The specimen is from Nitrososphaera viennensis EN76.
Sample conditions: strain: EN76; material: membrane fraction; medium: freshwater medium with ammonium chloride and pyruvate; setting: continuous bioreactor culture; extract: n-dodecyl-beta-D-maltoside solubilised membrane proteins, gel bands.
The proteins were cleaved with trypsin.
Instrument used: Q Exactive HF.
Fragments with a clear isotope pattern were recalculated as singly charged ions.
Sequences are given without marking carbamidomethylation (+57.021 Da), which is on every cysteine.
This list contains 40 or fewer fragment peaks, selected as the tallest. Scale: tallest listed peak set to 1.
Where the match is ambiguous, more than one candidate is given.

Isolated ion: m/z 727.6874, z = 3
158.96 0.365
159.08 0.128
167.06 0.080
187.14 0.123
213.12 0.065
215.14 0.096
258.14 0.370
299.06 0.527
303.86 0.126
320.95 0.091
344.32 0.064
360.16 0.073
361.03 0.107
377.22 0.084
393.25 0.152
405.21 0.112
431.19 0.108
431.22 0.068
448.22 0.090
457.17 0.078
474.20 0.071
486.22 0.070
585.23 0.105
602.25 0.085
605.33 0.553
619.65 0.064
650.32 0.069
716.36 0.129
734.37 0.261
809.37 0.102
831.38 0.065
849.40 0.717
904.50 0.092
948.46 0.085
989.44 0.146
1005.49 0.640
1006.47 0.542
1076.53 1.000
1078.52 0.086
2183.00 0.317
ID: TGVFSGTNNQVAGVDEPDFVK [secure]
Elemental formula: C95H145N25O34; Calculated mass: 2180.0386 Da; Mass error: +0.8 ppm; Share of listed intensity explained: 57%; Species: Nitrososphaera viennensis; Observed mass: 2180.040 Da; Stretches of unproven order: T1-G2, S5-T7, N8-V11, P17-D18, F19-K21
Peak assignments:
- 159.08: b2
- 258.14: b3
- 360.16: internal PDF
- 377.22: a4
- 393.25: y3
- 405.21: b4
- 605.33: y5
- 650.32: b7
- 716.36: y6-H2O
- 734.37: y6
- 831.38: y7-H2O
- 849.40: y7
- 948.46: y8
- 989.44: b10-NH3
- 1005.49: y9
- 1076.53: y10